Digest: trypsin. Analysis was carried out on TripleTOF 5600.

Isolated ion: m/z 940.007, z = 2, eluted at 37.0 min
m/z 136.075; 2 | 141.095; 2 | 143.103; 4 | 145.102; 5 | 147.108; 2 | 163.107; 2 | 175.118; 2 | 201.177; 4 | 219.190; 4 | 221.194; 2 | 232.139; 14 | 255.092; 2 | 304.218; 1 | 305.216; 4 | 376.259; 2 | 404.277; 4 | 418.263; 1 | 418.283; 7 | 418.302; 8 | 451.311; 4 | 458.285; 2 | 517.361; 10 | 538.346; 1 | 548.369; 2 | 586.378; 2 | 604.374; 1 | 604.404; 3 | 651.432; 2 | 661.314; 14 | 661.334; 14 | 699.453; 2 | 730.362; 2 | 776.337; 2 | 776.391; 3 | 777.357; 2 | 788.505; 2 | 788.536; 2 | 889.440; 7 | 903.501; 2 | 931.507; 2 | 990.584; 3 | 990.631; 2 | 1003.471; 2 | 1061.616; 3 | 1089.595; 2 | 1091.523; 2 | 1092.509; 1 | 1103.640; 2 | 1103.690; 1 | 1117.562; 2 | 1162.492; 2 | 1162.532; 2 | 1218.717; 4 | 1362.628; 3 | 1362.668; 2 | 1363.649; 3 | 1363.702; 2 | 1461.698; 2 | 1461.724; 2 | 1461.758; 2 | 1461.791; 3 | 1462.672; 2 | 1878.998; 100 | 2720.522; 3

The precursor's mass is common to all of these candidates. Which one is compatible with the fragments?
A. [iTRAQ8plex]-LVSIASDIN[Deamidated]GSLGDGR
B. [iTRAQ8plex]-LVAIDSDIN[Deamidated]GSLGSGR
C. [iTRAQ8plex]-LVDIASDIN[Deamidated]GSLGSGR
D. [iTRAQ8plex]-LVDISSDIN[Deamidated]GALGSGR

Which one? A, [iTRAQ8plex]-LVSIASDIN[Deamidated]GSLGDGR.

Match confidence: 98%
Marked peaks: 232.14 (y2+) | 661.33 (y7+) | 517.36 (b2+) | 418.30 (b1+) | 889.44 (y9+) | 305.22 (tag ion) | 990.58 (b7+) | 604.40 (b3+) | 1162.53 (y12+) | 175.12 (y1+) | 1461.72 (y15+) | 586.38 (b3-H2O+) | 1103.64 (b8+) | 1362.67 (y14+) | 788.51 (b5+) | 931.51 (precursor-NH3++)